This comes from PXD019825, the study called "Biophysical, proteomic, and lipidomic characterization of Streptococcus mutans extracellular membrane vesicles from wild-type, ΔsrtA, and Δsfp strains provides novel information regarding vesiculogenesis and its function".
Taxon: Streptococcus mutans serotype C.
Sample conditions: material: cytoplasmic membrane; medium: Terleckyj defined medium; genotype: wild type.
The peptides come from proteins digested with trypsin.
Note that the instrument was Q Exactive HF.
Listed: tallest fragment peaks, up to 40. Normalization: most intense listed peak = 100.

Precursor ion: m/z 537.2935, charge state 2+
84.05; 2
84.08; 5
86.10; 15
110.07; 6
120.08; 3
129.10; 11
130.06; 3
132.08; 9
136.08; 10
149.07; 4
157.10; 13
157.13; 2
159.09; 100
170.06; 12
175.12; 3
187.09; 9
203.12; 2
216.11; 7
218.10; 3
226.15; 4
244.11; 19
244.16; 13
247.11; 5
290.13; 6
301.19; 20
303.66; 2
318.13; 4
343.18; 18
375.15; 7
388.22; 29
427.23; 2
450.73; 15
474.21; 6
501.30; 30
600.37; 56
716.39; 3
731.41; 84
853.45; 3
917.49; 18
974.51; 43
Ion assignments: [(244.16, "y2+"), (301.19, "y3+"), (388.22, "y4+"), (501.30, "y5+"), (600.37, "y6+"), (731.41, "y7+"), (917.49, "y8+"), (974.51, "y9+"), (157.10, "b2+"), (343.18, "b3+"), (474.21, "b4+"), (226.15, "y2-H2O+"), (450.73, "y8-NH3++"), (129.10, "a2+"), (216.11, "internal-GW-CO"), (244.11, "internal-GW"), (290.13, "internal-WM-CO"), (318.13, "internal-WM"), (375.15, "internal-GWM"), (84.08, "imm. K-NH3"), (86.10, "imm. L/I"), (159.09, "imm. W")]
Proposed peptides:
1. VGWMVLSGPK | 0.99
Modifications: none | Calculated mass: 1072.5739 Da | Precursor error: -1.4 ppm | Protein: alanine transaminase (IGS65_009315, A0AAX1K5F5) | Organism: Streptococcus mutans | Measured neutral mass: 1072.572 Da | Residues whose order the peaks leave open: P9-K10